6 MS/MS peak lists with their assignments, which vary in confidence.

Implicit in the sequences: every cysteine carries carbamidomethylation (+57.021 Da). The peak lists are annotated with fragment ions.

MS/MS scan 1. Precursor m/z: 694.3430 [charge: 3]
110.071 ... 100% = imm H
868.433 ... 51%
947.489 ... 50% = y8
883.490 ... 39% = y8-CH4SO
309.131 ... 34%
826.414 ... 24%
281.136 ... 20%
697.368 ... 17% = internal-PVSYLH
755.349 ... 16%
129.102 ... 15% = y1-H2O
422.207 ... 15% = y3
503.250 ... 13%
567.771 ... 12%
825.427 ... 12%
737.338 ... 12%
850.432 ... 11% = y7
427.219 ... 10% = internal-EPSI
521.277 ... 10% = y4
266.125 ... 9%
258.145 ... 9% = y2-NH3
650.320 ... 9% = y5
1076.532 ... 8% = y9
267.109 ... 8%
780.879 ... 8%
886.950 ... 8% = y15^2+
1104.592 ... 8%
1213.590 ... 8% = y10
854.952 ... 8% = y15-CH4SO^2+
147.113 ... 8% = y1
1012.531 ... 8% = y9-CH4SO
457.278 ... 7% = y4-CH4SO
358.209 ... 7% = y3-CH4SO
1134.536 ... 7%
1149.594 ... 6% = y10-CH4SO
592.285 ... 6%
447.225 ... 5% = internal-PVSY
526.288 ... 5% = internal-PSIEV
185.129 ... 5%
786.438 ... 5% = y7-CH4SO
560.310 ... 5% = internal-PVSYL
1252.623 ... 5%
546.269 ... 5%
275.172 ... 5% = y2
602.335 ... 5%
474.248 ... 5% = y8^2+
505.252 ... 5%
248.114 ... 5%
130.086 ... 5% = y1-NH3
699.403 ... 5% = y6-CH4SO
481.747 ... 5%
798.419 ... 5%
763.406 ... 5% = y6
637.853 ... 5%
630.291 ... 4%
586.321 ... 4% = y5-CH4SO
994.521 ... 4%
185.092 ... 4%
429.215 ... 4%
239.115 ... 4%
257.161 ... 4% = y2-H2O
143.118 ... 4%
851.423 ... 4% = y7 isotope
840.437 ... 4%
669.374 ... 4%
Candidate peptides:
- [Acetyl]-GAHPVSYLHEPSIEVM[Oxidation]QK via the M+1 peak: 99%
Formula: C92H142N24O29S
Cleavages seen: 11 of 17
Order not shown by the fragments: G1-H3, P4-L8

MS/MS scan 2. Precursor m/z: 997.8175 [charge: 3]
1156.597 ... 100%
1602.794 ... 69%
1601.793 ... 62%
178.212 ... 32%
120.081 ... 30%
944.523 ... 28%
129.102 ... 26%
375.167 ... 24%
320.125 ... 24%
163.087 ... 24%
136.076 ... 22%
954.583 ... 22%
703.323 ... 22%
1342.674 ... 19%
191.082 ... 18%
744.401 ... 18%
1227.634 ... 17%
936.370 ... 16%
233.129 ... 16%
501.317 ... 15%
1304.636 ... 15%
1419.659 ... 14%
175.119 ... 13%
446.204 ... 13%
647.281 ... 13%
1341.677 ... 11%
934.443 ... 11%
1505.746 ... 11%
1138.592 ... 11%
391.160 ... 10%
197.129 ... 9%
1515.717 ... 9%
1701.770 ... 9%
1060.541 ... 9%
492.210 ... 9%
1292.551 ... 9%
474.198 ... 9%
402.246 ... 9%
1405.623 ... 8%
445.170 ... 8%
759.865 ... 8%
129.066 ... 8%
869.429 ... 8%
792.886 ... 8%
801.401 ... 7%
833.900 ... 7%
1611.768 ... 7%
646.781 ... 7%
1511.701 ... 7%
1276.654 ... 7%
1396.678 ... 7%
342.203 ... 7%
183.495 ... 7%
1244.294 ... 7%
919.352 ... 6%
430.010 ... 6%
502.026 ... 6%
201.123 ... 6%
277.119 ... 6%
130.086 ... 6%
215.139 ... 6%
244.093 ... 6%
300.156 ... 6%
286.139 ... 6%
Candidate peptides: unidentified

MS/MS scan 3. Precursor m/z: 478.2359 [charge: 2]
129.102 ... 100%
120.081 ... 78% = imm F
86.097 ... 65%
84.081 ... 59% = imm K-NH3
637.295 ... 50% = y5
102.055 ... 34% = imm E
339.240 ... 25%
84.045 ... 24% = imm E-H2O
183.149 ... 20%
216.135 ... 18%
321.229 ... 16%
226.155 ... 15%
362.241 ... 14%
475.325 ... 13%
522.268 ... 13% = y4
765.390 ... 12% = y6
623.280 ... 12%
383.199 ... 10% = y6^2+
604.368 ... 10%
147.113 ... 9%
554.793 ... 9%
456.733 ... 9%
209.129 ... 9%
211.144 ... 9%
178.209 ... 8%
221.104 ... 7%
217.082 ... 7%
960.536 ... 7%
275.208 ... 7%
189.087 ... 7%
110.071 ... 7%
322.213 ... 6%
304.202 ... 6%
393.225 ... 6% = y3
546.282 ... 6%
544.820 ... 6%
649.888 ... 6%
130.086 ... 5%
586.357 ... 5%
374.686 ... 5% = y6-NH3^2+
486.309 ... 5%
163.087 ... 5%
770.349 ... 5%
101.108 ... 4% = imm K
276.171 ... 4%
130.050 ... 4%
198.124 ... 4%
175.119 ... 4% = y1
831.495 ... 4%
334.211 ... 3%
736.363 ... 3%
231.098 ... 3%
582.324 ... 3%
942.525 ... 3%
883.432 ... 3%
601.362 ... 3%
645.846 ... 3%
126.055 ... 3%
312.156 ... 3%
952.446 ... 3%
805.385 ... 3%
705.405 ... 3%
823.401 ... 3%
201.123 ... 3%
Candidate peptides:
- [Acetyl]-FKDEFAR via the M+1 peak: 90%
Formula: C44H63N11O13
Cleavages seen: 5 of 6
Order not shown by the fragments: F5-A6

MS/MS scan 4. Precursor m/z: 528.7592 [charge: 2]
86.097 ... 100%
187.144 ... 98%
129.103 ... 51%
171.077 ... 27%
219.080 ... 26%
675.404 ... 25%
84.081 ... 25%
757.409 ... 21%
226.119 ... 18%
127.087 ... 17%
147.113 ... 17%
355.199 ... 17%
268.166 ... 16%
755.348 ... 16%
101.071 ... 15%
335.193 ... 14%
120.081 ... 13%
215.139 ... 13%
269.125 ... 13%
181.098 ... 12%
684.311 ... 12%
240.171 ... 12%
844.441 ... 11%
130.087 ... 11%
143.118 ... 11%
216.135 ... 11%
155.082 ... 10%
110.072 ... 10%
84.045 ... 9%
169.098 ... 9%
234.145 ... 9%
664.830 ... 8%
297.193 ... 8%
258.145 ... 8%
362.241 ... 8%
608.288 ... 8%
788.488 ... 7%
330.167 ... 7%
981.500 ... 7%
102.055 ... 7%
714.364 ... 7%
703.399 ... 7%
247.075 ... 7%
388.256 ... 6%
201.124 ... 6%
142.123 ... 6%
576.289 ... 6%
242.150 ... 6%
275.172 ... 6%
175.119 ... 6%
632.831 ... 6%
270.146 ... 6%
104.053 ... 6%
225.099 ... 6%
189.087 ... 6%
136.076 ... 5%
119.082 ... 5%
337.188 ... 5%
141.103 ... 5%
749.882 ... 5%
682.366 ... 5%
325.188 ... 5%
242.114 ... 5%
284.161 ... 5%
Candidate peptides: none found

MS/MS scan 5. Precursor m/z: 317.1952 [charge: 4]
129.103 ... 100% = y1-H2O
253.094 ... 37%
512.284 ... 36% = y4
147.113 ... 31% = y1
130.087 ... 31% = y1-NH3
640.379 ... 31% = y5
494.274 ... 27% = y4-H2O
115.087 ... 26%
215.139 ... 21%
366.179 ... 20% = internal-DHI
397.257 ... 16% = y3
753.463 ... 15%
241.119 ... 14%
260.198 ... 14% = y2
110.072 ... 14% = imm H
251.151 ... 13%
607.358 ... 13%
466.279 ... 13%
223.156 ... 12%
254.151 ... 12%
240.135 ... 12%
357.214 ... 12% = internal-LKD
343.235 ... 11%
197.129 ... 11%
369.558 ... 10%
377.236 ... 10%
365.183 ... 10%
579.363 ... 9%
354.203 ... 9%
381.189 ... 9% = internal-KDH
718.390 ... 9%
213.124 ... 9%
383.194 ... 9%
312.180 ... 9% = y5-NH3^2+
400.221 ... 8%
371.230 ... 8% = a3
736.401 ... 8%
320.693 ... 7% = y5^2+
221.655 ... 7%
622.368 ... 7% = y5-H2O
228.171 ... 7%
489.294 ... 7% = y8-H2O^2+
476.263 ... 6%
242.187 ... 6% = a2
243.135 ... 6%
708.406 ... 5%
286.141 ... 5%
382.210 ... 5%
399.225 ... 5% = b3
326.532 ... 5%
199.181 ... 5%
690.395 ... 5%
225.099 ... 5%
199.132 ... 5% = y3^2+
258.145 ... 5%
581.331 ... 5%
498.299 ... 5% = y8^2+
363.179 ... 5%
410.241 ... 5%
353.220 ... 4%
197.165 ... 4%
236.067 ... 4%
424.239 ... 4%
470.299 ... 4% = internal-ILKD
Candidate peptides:
- [Acetyl]-VKEILKDHIK via the M+1 peak: 90%
Formula: C58H101N15O16
Cleavages seen: 7 of 9
Order not shown by the fragments: V1-K2

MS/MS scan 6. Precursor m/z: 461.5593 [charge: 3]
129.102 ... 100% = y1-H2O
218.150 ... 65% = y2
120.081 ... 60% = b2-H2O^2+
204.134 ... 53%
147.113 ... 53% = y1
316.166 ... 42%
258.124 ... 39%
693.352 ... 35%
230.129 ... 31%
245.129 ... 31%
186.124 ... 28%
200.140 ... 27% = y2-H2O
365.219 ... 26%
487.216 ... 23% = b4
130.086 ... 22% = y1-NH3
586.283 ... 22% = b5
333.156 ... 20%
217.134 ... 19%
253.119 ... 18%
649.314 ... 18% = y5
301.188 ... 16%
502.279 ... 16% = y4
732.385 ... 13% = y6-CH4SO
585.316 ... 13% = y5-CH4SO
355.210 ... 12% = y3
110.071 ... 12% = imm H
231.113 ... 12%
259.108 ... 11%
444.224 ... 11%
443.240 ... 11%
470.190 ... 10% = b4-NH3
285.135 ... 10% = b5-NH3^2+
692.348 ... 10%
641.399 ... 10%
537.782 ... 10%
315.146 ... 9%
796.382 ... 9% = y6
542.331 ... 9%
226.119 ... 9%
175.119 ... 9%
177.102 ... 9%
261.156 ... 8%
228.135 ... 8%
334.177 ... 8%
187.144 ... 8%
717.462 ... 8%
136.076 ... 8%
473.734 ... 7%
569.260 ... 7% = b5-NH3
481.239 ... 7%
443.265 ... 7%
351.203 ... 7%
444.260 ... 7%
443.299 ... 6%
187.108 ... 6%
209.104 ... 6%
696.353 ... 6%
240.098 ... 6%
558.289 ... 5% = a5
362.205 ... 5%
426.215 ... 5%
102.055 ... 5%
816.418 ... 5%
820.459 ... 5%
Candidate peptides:
- KQDDVFM[Oxidation]FHAK via the M+1 peak: 99%
Formula: C62H92N16O18S
Cleavages seen: 7 of 10
Order not shown by the fragments: K1-D4

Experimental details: Taxon: Borreliella burgdorferi. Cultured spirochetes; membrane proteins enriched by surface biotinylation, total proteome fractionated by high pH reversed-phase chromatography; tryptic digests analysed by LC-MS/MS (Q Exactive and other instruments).